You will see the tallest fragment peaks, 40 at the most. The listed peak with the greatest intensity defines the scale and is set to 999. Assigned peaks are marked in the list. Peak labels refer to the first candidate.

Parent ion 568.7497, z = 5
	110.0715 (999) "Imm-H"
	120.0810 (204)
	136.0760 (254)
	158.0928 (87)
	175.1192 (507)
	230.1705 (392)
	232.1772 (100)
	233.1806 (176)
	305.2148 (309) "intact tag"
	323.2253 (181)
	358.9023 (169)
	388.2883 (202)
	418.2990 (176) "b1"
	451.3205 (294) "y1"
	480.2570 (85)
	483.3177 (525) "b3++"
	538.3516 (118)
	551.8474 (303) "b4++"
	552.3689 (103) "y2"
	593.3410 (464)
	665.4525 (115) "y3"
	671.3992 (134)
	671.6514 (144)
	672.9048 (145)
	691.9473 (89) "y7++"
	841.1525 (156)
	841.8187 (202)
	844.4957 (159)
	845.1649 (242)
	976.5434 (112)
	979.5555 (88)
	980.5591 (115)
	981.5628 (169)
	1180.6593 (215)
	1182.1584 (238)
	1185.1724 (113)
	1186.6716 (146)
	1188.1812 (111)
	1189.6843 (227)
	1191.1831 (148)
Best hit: (tmtpro)-IK(tmtpro)DHIQNGK(tmtpro)LDLTK(tmtpro)
Estimated confidence: high, 90%
Chemical formula: C103[13C]28H223N25[15N]8O34
Bonds covered: 7 of 13
Taxon: Homo sapiens
Order not fixed by the main ion series: K2-D3, I5-N7, G8-D11

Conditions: This one is from Homo sapiens. Sample conditions: strain: LNCaP; material: nuclear lysate. Proteins were subjected to digestion with trypsin. Recorded with HCD fragmentation (instrument: Orbitrap Exploris 480).